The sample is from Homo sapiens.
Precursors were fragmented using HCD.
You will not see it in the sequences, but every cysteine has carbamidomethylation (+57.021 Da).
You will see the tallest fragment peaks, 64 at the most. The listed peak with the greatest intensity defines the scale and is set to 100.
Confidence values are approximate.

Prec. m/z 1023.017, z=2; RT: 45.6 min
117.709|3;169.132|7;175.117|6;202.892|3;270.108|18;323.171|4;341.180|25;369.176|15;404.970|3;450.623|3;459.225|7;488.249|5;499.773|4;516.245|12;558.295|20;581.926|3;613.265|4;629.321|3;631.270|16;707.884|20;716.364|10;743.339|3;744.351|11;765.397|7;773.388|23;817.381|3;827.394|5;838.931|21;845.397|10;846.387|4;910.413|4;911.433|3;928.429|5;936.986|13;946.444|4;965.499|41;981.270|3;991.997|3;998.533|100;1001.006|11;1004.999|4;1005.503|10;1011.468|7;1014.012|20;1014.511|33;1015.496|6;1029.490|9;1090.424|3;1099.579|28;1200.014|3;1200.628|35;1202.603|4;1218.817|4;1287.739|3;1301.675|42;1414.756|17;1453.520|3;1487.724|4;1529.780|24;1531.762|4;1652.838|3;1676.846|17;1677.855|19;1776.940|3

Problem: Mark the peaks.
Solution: 175.117 is y1 +R | 558.295 is y6 | 716.364 is y8 +GT | 773.388 is y9 +G | 998.533 is y11 +PK | 499.773 is y11++ | 1099.579 is y12 +T | 1200.628 is y13 +T | 1301.675 is y14 +T | 1414.756 is y15 +L | 707.884 is y15++ | 1529.780 is y16 +D | 765.397 is y16++ | 1676.846 is y17 +F | 838.931 is y17++ | 936.986 is y19++ +PV | 965.499 is y20++ +G | 270.108 is b3 +DGP | 369.176 is b4 +V | 516.245 is b5 +F | 631.270 is b6 +D | 744.351 is b7 +L | 845.397 is b8 +T | 946.444 is b9 +T | 1487.724 is b15 | 613.265 is b6-H2O | 827.394 is b8-H2O | 928.429 is b9-H2O | 1029.490 is b10-H2O | 341.180 is a4 | 488.249 is a5 | 1014.012 is prec-H2O++ | 1014.511 is prec-NH3++ | 459.225 is int PVFD | 1677.855 is y17 M+1

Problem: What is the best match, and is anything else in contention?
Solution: DGPVFDLTTTPKGGTPAGSAR - 99%